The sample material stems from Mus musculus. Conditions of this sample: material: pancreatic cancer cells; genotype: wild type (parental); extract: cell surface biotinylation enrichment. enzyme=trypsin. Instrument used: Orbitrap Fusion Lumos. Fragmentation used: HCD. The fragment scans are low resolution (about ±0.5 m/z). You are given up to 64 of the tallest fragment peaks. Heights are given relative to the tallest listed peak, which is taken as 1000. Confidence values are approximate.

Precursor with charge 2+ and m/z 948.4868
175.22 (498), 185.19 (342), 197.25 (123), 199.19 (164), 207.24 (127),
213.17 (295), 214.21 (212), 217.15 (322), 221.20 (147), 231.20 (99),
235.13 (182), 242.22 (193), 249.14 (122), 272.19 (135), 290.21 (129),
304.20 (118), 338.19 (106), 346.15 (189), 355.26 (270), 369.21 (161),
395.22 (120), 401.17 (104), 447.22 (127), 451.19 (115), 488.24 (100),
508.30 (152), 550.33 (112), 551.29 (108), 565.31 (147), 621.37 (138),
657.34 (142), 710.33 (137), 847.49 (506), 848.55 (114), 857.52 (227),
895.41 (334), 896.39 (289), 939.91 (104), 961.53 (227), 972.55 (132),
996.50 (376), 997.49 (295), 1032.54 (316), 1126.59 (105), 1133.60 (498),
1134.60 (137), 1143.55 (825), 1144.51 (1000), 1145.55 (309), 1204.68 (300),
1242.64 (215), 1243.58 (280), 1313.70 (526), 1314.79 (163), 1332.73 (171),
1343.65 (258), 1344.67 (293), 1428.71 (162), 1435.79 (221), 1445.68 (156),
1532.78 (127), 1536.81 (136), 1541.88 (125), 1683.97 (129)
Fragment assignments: {"175.22": "y1 +R", "338.19": "y2 +Y", "395.22": "y3 +G", "508.30": "y4 +L", "621.37": "y5 +I", "847.49": "y7 +PE", "961.53": "y8 +N", "1032.54": "y9 +A", "1133.60": "y10 +T", "1204.68": "y11 +A", "1332.73": "y12 +Q", "1435.79": "y13 +C", "1536.81": "y14 +T", "1683.97": "y15 +F", "213.17": "b2 +VI", "1541.88": "b15-NH3", "185.19": "a2", "848.55": "y7 13C", "1134.60": "y10 13C"}
Suggested sequence: VIFTCQATANPEILGYR
Est. probability: 99%
Elemental formula: C85H134N22O25S | Precursor error: -1.1 ppm | Bond coverage: 14 of 16 | Precursor neutral mass: 1894.959 Da | Stretches of unproven order: V1-I2, P11-E12